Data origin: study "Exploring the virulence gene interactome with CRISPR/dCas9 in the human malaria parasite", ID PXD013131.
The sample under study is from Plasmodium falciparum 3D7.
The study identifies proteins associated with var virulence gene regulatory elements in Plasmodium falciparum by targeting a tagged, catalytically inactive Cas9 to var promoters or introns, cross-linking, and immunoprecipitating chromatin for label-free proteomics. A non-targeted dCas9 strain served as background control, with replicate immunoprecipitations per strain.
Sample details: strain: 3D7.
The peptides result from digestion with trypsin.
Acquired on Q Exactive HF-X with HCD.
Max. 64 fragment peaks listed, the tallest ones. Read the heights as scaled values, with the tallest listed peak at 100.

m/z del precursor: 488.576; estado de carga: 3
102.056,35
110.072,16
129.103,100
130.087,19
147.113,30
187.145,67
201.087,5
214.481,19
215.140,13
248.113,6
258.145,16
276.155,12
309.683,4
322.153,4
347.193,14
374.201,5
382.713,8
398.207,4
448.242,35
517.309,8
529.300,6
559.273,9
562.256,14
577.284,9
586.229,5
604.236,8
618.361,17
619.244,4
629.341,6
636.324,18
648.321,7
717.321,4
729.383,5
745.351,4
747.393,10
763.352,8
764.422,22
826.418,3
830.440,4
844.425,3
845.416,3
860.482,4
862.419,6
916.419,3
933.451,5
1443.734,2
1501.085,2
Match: SDHTYIETDKVR
Conf.: 0.90
Modified residues: none
Formula: C62H98N18O23
Intensity explained: 20%
Bond coverage: 4 of 11
Measured neutral mass: 1462.706 Da
Order taken from the database: S1-Y5, D9-R12
Explained peaks: 102.06 imm. E, 110.07 imm. H, 309.68 y5²⁺, 374.20 y6²⁺, 517.31 y4, 586.23 b5-H2O, 604.24 b5, 618.36 y5, 717.32 b6, 729.38 y6-H2O, 747.39 y6, 860.48 y7